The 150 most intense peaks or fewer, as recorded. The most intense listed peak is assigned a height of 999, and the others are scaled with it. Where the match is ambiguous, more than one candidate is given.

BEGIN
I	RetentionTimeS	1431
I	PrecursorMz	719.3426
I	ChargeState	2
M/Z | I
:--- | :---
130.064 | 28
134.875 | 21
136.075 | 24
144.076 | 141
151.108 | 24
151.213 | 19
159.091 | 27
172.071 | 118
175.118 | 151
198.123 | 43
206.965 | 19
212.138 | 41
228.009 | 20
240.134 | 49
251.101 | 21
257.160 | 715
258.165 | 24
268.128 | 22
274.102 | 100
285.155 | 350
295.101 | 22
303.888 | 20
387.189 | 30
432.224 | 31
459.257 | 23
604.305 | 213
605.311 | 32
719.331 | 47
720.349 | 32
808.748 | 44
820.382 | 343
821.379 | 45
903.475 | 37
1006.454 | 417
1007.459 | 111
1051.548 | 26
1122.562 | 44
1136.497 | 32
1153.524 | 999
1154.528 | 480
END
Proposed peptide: (cam)-NIFWTDSNLDR
Estimated confidence: likely, 80%
Competing matches: anything else, long shot, 20%
Precursor neutral mass: 1436.671 Da
Ions assigned:
144.076 a1
159.091 imm W
172.071 b1
175.118 y1
257.160 a2
258.165 a2 13C
268.128 b2-NH3
285.155 b2
432.224 b3
604.305 y5
605.311 y5 13C
820.382 y7
821.379 y7 13C
1006.454 y8
1007.459 y8 13C
1136.497 y9-NH3
1153.524 y9
1154.528 y9 13C

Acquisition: Digestion enzyme: trypsin. The fragmentation method was HCD, and the measurements were made on Q Exactive.